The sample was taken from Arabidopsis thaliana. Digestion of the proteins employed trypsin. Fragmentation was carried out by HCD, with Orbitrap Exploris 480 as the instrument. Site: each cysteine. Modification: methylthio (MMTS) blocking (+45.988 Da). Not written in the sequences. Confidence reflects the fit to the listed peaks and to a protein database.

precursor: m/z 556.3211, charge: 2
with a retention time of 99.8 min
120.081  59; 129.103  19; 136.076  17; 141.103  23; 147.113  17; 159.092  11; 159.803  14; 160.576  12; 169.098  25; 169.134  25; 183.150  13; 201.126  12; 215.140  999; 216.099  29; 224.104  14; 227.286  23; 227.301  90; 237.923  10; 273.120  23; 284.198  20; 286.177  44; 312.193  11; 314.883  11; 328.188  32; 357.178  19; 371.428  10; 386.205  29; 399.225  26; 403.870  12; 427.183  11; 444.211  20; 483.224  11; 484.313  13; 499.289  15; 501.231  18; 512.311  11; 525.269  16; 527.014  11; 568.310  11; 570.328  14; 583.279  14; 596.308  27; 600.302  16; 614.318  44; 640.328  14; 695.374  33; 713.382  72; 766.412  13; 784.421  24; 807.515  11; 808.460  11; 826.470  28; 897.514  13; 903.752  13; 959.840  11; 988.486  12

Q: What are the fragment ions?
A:
  215.140 y2 +PV
  286.177 y3 +A
  386.205 b4
  499.289 b5 +L
  614.318 b6 +D
  713.382 b7 +V
  826.470 b8 +L
  897.514 b9 +A
  596.308 b6-H2O
  695.374 b7-H2O
  808.460 b8-H2O
  141.103 internal AP-CO
  169.098 internal AP
  216.099 internal SQ
  273.120 internal GSQ
  284.198 internal VLA
  328.188 internal LDV
  357.178 internal QLD
  399.225 internal DVLA
  444.211 internal SQLD

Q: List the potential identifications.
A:
1. LGSQLDVLAPV (99%)

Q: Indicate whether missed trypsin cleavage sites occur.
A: No site was missed.

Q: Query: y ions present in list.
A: y2 and y3.

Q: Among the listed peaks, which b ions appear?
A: b4, b5, b6, b7, b8 and b9.

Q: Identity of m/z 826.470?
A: The identity of the m/z 826.470 peak is b8: the first 8 residues (LGSQLDVL), charge 1+.